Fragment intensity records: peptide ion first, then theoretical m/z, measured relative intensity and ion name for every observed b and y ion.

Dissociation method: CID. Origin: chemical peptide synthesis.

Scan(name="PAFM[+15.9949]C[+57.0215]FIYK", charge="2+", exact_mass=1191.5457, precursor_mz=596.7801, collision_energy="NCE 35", mz=np.array([169.097,310.176,316.166,423.260,439.201,463.201,512.735,548.254,570.329,623.232,730.359,770.300,877.395,883.384,1024.463,1046.447,1095.500]), intensity=np.array([4,47,12,11,2,13,44,13,8,6,34,20,36,73,100,31,32]), label=["b2","y2","b3","y3","y6++","b4","y7++","y8++","y4","b5","y5","b6","y6","b7","y7","b8","y8"])

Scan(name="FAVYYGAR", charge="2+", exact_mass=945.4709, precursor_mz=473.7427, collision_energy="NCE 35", mz=np.array([175.119,219.113,246.156,303.178,315.156,318.181,364.690,400.208,466.241,481.245,629.304,644.308,701.329,728.373,772.366,799.410]), intensity=np.array([2,57,2,17,1,32,12,1,33,3,84,10,2,100,2,7]), label=["y1","b2","y2","y3","y5++","b3","y6++","y7++","y4","b4","y5","b5","b6","y6","b7","y7"])

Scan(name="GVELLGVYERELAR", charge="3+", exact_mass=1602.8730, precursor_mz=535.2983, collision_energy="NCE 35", mz=np.array([157.097,175.119,246.156,286.140,322.696,359.240,387.217,399.224,468.749,488.283,512.308,518.283,546.793,558.806,569.329,603.336,623.327,644.384,659.878,668.398,679.869,715.388,724.399,773.426,831.461,960.504,1245.647]), intensity=np.array([2,1,1,4,1,1,2,7,11,1,26,7,58,1,2,36,1,1,36,3,1,3,100,1,1,1,1]), label=["b2","y1","y2","b3","y5++","y3","y6++","b4","y7++","y4","b5","y8++","y9++","b10++","b6","y10++","b11++","y5","y11++","b7","b12++","b13++","y12++","y6","b8","b9","b11"])

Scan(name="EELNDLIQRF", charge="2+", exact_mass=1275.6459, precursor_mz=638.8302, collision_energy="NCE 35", mz=np.array([259.092,322.187,372.177,396.224,450.246,453.246,486.219,509.788,556.291,563.330,574.309,601.246,676.414,714.330,791.441,827.415,905.484,955.473,1018.568,1111.574,1147.611]), intensity=np.array([5,32,3,1,100,4,2,19,35,73,3,6,26,8,30,11,26,5,16,4,1]), label=["b2","y2","b3","y6++","y3","y7++","b4","y8++","b9++","y4","y9++","b5","y5","b6","y6","b7","y7","b8","y8","b9","y9"])

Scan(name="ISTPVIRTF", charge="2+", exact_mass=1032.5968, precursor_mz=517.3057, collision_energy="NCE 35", mz=np.array([166.086,201.123,267.134,302.171,318.197,366.724,384.242,417.248,423.235,460.764,498.292,536.319,611.376,635.388,732.440,767.477,833.488,868.525,920.520]), intensity=np.array([8,5,2,3,1,44,2,36,8,5,10,9,4,10,100,2,13,7,4]), label=["y1","b2","y2","b3","y5++","y6++","b7++","y7++","y3","y8++","b5","y4","b6","y5","y6","b7","y7","b8","y8"])

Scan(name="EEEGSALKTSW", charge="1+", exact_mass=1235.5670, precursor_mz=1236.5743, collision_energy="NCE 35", mz=np.array([388.135,393.177,445.157,521.272,532.189,603.226,634.356,705.393,716.310,792.425,844.405,849.446,945.452,978.489,1032.484,1107.532]), intensity=np.array([2,3,2,52,1,17,33,15,45,4,23,39,100,43,77,17]), label=["b3","y3","b4","y4","b5","b6","y5","y6","b7","y7","b8","y8","b9","y9","b10","y10"])

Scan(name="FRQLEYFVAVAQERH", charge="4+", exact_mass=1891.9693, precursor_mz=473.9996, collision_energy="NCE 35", mz=np.array([147.745,156.077,214.110,216.621,221.114,247.133,270.812,273.163,285.143,303.835,304.177,312.178,320.662,337.685,352.858,370.196,405.714,407.212,419.216,432.235,441.220,450.226,455.249,487.921,492.751,528.783,542.285,545.319,569.279,577.803,579.974,582.641,610.315,627.338,640.316,662.856,674.362,731.378,739.385,791.407,810.422,837.425,873.458,909.490,984.494,1056.558,1083.562,1154.599]), intensity=np.array([1,1,1,1,1,2,1,2,1,9,9,2,3,25,20,12,58,50,29,5,1,1,46,1,13,52,19,7,3,5,1,1,100,1,3,1,23,1,1,1,1,8,1,1,3,1,1,1]), label=["y3+++","y1","y5+++","b3++","y3++","y6+++","y7+++","b4++","y4++","y8+++","b2","y2","y5++","b5++","y9+++","y6++","y7++","y10+++","b6++","b3","y3","y11+++","y8++","y12+++","b7++","y9++","b8++","b4","y4","b9++","b14+++","y14+++","y10++","b10++","y5","b11++","b5","y12++","y6","b13++","y7","b6","y14++","y8","b7","y9","b8","b9"])

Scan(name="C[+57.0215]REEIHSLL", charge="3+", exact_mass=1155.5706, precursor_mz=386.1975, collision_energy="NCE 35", mz=np.array([132.102,159.073,223.594,235.142,245.186,288.116,291.684,317.139,332.218,344.658,356.205,413.187,420.727,446.182,456.703,469.277,513.245,575.224,582.361,688.308,711.404,825.367,840.446,912.399]), intensity=np.array([16,1,1,1,1,3,1,1,1,1,1,7,1,1,20,1,100,1,2,1,1,1,1,1]), label=["y1","b2++","b3++","y4++","y2","b4++","y5++","b2","y3","b5++","y6++","b6++","y7++","b3","b7++","y4","b8++","b4","y5","b5","y6","b6","y7","b7"])